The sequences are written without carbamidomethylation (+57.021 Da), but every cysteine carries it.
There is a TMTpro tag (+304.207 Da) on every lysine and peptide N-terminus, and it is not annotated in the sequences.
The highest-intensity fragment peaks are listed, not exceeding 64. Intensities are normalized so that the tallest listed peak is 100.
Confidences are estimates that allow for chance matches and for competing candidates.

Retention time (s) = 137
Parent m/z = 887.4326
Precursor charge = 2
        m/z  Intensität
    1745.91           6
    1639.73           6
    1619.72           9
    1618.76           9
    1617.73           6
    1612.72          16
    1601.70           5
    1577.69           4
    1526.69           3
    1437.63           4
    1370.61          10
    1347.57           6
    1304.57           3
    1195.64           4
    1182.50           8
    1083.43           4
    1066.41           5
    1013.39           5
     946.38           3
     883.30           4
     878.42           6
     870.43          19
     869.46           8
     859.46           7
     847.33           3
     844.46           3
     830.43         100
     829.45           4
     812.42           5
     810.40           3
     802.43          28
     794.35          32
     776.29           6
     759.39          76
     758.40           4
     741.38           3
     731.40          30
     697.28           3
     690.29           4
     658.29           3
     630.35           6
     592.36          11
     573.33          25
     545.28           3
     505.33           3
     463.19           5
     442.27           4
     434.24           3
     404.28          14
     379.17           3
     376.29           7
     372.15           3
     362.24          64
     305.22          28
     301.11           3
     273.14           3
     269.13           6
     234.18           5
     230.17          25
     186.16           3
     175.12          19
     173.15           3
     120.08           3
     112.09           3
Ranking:
1. VTSVSSDSQTGMDR | strong
Chemical formula: C64[13C]7H121N19[15N]2O29S
Monoisotopic mass: 1772.8535 Da
Backbone bonds with an ion: 6 of 13
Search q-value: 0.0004
Protein: Receptor-type tyrosine-protein phosphatase zeta (PTPRZ1, P23471)
Position in protein: 1487-1500
Neutral mass: 1772.851 Da
Stretches of unproven order: S5-D7, S8-D13
Peak annotations: imm. R-17 at 112.09; y1 at 175.12; intact tag at 305.22; a1 at 376.29; b1 at 404.28; b2 at 505.33; b3 at 592.36; y6-17 at 690.29; y7 at 794.35; precursor-18^2 at 878.42; y10-17 at 1066.41; y10 at 1083.43; y11 at 1182.50

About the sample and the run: The biological material was derived from Homo sapiens. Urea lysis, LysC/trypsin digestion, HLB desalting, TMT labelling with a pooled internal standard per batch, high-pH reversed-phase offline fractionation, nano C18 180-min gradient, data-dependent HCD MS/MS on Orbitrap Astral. Recorded for this sample: run type: fraction series; material: spinal cord tissue; extract: high-pH reversed-phase peptide fraction; fraction: 54. The digest was prepared with trypsin. Acquisition: HCD on Orbitrap Astral.